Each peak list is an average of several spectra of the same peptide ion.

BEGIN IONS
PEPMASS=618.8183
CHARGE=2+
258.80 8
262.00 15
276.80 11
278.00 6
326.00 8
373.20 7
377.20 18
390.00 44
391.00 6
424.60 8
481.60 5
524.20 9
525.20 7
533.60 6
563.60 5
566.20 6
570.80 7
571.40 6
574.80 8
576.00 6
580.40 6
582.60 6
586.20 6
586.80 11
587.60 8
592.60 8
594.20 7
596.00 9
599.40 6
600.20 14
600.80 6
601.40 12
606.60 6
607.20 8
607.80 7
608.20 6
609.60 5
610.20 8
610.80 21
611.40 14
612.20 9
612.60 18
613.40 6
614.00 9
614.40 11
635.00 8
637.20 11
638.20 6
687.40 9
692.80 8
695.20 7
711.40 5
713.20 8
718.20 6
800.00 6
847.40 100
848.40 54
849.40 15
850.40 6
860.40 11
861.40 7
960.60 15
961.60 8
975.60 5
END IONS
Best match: M(ox)ELPILFDSR (prob. 0.99)
Calculated monoisotopic mass: 1235.6220 Da; Explained intensity: 50%; Stretches of unproven order: M1-E2, P4-I5, S9-R10
Peak annotations: 262.00 y2, 377.20 y3, 524.20 y4, 637.20 y5, 847.40 y7, 960.60 y8, 276.80 b2, 390.00 b3, 600.20 b5, 713.20 b6, 860.40 b7, 975.60 b8, 258.80 b2-H2O, 695.20 b6-H2O, 391.00 b3 isotope, 638.20 y5 isotope, 848.40 y7 isotope, 861.40 b7 isotope, 961.60 y8 isotope

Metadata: Sampled organism(s): Danio rerio. Fragmentation technique: CID. Fragments were measured at unit resolution, so match them within 0.5 m/z.